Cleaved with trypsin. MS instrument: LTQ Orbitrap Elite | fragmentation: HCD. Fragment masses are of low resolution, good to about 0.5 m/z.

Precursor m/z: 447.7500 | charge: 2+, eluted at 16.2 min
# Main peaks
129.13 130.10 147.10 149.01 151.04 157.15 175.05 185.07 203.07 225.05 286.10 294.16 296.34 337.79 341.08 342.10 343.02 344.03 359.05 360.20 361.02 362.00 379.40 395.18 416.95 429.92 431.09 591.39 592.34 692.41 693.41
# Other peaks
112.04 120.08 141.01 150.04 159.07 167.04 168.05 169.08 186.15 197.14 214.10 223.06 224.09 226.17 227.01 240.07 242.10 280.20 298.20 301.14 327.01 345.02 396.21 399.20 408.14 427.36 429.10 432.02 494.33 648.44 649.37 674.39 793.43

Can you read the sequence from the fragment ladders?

A neutral mass of 893.485 Da follows from the precursor at m/z 447.7500 with charge 2+.

The y ions, taken from the C-terminus, build up from water plus a proton (19.018):
y1 147.10: +128.08 = K/Q
y2 294.16: +147.06 = F
y3 395.18: +101.02 = T
y4 494.33: +99.15 = V
y5 591.39: +97.06 = P
y6 692.41: +101.02 = T
y7 793.43: +101.02 = T
Gap between the last y ion and the whole peptide (MH+): 101.06 = T

TTTPVTFK matches; calculated mass 893.486 Da. Note that the steps do not separate K from Q.

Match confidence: near certain, 99%
Fragment annotation:
y1	147.10
y2	294.16
y3	395.18
y4	494.33
y5	591.39
y5^2	296.34
y6	692.41
y7	793.43
b2	203.07
y1-H2O	129.13
y1-NH3	130.10
y6-H2O	674.39
b2-H2O	185.07
b3-H2O	286.10
a2	175.05
Imm-F	120.08
y3+i	396.21
y5+i	592.34
y6+i	693.41